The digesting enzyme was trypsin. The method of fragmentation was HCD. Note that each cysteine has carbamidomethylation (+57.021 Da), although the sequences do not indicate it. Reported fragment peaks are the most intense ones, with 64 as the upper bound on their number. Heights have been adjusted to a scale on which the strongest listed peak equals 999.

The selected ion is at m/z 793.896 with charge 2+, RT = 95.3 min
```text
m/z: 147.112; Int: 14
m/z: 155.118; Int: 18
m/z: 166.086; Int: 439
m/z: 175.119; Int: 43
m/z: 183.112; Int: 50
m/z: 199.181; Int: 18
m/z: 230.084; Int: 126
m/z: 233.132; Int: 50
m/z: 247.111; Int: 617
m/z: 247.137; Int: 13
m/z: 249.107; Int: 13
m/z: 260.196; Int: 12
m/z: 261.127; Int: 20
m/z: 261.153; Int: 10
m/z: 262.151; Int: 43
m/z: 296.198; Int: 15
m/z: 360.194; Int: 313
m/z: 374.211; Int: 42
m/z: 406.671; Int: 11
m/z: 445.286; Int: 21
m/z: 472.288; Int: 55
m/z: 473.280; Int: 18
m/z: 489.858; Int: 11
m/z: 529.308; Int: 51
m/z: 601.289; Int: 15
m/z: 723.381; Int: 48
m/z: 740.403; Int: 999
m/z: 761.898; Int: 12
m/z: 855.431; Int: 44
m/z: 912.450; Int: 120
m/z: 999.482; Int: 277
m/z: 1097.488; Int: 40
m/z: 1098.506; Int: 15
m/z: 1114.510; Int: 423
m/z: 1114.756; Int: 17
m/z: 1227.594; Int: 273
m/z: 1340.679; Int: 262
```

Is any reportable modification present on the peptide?
Yes, the following: oxidation on M2.

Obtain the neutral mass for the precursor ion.
Subtract 1.00728 from the m/z and multiply the result by 2: 1585.777 Da.

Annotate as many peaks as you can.
175.119 y(1) +R, 262.151 y(2) +S, 472.288 y(4) +PL, 529.308 y(5) +G, 740.403 y(7) +PN, 855.431 y(8) +D, 912.450 y(9) +G, 999.482 y(10) +S, 1114.510 y(11) +D, 1227.594 y(12) +L, 1340.679 y(13) +I, 247.111 b(2) +VM(ox), 360.194 b(3) +I, 473.280 b(4) +L, 723.381 y(7)-17, 183.112 b(2)-64, 296.198 b(3)-64, 1097.488 b(11)-18, 445.286 a(4), 761.898 precursor-64^2, 233.132 internal M(ox)I-28, 261.127 internal M(ox)I, 374.211 internal M(ox)IL

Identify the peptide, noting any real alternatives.
1. VM(ox)ILDSGDPNGPLSR	very high

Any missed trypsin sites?
No missed cleavages.

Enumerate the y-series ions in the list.
y1, y2, y4, y5, y7, y8, y9, y10, y11, y12 and y13.

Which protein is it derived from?
LPS-assembly lipoprotein LptE (lptE, Q8XBN9, Escherichia coli), residues 35 to 49.

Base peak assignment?
At m/z 740.403: y(7), corresponding to the last 7 residues (PNGPLSR), charge 1+.